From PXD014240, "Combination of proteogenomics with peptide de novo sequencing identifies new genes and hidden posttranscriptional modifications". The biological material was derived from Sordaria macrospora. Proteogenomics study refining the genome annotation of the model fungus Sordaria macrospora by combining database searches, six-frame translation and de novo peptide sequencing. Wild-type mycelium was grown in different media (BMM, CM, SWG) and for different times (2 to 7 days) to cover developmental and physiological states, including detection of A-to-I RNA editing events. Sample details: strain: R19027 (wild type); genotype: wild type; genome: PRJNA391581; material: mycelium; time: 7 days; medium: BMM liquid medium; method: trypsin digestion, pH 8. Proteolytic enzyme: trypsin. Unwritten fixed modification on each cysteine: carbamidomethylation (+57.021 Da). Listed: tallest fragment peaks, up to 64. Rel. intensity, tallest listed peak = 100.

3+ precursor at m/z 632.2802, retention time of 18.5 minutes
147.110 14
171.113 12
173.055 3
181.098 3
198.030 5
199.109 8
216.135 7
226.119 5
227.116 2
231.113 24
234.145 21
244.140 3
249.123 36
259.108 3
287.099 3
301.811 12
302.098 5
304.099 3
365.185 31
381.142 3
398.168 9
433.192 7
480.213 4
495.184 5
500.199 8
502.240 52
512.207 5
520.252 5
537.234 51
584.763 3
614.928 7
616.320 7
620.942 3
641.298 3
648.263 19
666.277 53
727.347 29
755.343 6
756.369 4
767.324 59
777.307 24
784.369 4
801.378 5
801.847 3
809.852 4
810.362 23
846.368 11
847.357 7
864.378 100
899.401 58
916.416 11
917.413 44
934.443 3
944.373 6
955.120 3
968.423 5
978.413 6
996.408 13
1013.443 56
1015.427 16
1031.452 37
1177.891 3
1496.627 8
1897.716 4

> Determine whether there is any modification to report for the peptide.
Nope.

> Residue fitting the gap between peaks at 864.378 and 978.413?
A gap of 114.035 fits asparagine (N), residue mass 114.043.

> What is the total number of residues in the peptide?
17 residues long.

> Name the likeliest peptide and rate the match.
EFSRPQGDNPTEGDMSK - almost certain

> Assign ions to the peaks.
ion	m/z
y8	864.38
y7	767.32
b8-H2O	899.40
b9-H2O	1013.44
y6	666.28
b4-H2O	502.24
y5	537.23
b8	917.41
b9	1031.45
a2	249.12
y3	365.19
b6-H2O	727.35
y2	234.15
y6-H2O	648.26
int. PT-CO	171.11
y8-H2O	846.37
int. PQGD	398.17
int. PTEGD	500.20
int. PT	199.11
y8-NH3	847.36
y2-H2O	216.14
y9	978.41
int. PQ	226.12
b4	520.25
int. PQGDN	512.21
int. EGD	302.10
y4	480.21
b7-H2O	784.37
b2-H2O	259.11
int. GDN	287.10
int. PT-H2O	181.10
int. GD	173.06
int. SR	244.14
int. GDM	304.10

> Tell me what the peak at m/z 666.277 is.
The m/z 666.277 peak is y6, meaning the last 6 residues (EGDMSK), charge 1+.